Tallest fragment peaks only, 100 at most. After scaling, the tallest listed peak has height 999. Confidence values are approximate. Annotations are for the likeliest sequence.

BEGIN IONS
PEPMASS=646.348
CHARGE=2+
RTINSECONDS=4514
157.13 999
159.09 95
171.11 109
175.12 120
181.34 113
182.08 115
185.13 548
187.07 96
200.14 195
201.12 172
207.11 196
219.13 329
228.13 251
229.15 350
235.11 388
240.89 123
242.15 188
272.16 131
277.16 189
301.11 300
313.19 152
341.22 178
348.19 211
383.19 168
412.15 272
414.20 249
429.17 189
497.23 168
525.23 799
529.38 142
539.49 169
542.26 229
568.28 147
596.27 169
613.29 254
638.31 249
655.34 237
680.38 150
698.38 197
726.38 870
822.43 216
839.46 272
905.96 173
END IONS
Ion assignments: y2 219.13; b2 185.13; b3 313.19; b6 613.29; b7 726.38; b8 839.46; y2-H2O 201.12; y3-H2O 272.16; b6-NH3 596.27; b8-NH3 822.43; a2 157.13; internal-GEN 301.11; internal-NII 341.22; internal-IYA 348.19; internal-GENI 414.20; internal-QGEN 429.17
Candidates, best first:
* AIQGENIIYALS: 0.99
Chemical formula: C58H94N14O19
Calculated mass: 1290.6820 Da
Share of listed intensity explained: 48%
Bonds covered: 6 of 11
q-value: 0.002
Taxon: Madurella mycetomatis
Neutral mass: 1290.681 Da
Peptide ends: one end was not made by the enzyme

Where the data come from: organism=Madurella mycetomatis. Conditions of this sample: strain: MM55; material: mycelia; treatment: iron limitation; time: 7 days; medium: iron-deplete yeast nitrogen base with glucose and glutamine, pH 6.5; extract: SDS lysate, FASP tryptic digest. The digest was prepared with trypsin. Instrument: Q Exactive, HCD.